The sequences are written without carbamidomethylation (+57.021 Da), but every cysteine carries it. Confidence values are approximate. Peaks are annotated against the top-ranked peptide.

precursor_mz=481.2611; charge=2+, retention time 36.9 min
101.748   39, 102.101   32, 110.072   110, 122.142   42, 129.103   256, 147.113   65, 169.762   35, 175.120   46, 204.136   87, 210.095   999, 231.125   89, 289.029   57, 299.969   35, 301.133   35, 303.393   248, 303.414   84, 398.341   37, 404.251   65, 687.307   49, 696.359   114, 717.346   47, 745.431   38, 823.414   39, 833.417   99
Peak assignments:
147.113: y1 +K
204.136: y2 +G
404.251: y4 +SL
696.359: y6 +YE
833.417: y7 +H
129.103: y1-H2O
110.072: Imm-H
Possible sequences:
- KHYESLGK, 0.99
Monoisotopic mass: 960.5029 Da; Matched intensity: 29%; From protein: Aspartyl-tRNA synthetase, mitochondrial, isoform D (AspRS-m, M9PDL2); Position in protein: 793-800; Order not fixed by the main ion series: Y3-E4, S5-L6

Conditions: Species: Drosophila melanogaster. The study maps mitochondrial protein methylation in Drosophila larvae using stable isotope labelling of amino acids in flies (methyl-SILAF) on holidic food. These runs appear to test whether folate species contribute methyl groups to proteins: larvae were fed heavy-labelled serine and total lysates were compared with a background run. The protein sample was treated with trypsin for digestion. Frag. method: HCD.